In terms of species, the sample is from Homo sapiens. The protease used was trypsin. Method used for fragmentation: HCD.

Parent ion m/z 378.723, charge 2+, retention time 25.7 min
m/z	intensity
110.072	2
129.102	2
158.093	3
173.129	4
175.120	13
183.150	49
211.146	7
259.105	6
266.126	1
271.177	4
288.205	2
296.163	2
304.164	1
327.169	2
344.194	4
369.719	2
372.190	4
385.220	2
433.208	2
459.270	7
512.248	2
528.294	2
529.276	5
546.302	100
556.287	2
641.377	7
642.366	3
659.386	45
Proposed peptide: PLSGNIR
Confidence in the match: 0.99
Modifications: none; Molecular formula: C32H57N11O10; Matched intensity: 91%; Backbone bonds with an ion: 5 of 6; Protein: Intraflagellar transport protein 74 homolog (IFT74, Q96LB3); Protein positions: 30-36; Residues the ladder does not order: G4-N5
Fragment annotation:
y1	175.120
y2	288.205
y4	459.270
y5	546.302
y6	659.386
b2	211.146
y1-NH3	158.093
y2-NH3	271.177
y3-NH3	385.220
y5-H2O	528.294
y5-NH3	529.276
y6-H2O	641.377
y6-NH3	642.366
a2	183.150
precursor-H2O^2	369.719
SGN internal	259.105
LSGN internal	372.190